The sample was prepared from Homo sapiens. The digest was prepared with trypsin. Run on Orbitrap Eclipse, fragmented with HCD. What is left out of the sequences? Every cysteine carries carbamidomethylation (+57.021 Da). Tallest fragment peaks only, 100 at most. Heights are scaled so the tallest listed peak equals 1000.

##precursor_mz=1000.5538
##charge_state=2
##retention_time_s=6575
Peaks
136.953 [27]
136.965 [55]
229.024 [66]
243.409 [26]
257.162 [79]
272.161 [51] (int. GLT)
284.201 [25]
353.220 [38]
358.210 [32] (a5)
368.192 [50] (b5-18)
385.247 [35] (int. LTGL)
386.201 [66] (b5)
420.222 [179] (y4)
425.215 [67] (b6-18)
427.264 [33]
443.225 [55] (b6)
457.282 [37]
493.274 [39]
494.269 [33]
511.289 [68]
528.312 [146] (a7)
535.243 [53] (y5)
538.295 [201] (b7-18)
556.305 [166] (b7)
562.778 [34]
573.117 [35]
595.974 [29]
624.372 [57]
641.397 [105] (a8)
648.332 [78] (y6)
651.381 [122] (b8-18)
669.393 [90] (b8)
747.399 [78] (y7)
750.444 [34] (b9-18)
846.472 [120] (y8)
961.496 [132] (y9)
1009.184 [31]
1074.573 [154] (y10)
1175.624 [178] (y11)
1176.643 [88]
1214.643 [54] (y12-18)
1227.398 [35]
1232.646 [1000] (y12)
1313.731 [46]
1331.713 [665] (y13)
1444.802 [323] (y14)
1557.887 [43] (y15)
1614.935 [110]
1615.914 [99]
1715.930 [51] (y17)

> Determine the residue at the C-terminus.
Arginine, R.

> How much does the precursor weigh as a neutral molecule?
First m/z − 1.00728, then × 2: 1999.093 Da.

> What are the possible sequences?
GGGLTGLLVGTLDVVLDSSAR
Confidence: near certain, 99%
Runners-up: none in contention

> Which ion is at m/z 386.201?
The annotation at m/z 386.201 is b5, which stands for the first 5 residues (GGGLT), charge 1+.

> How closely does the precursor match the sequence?
Theoretical m/z 1000.5548; mass error -1.0 ppm.